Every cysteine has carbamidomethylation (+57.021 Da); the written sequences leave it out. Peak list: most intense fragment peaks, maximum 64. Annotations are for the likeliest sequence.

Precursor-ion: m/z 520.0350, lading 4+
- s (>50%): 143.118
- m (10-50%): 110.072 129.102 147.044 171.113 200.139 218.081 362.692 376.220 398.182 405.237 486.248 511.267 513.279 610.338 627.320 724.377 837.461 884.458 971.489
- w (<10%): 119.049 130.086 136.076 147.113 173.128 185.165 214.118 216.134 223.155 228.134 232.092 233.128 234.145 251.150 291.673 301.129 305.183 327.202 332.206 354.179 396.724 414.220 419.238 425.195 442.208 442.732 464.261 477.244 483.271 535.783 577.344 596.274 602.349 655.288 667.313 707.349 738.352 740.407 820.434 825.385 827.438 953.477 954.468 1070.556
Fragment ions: y1 +K (147.113), y2 +S (234.145), y3 +A (305.183), y4 +A (376.220), y5 +H (513.279), y6 +N (627.320), y7 +L (740.407), y8 +S (827.438), y8^2 (414.220), y9 +G (884.458), y9^2 (442.732), y10 +S (971.489), y10^2 (486.248), y11 +V (1070.556), y11^2 (535.783), b2 +GI (171.113), y1-18 (129.102), y1-17 (130.086), y2-18 (216.134), y10-18 (953.477), y10-17 (954.468), y10-18^2 (477.244), a2 (143.118), internal-NI-28 (200.139), internal-VN (214.118), internal-HI-28 (223.155), internal-NI (228.134), internal-SGS (232.092), internal-HI (251.150), internal-YH (301.129), internal-IVN (327.202), internal-PYH (398.182), internal-HIVN (464.261), internal-IPYH (511.267), internal-PYHIV (610.338), internal-PYHIVN (724.377), imm(H) (110.072), imm(Y) (136.076)
Possible identities:
1. GIPYHIVNIVSGSLNHAASK | 0.99
Formula: C93H149N27O27
Precursor mass error: -0.4 ppm
Share of listed intensity explained: 68%
Backbone bonds with an ion: 12 of 19
Protein's organism: Homo sapiens

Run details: Source organism: Homo sapiens. Tandem mass spectra were obtained by HCD.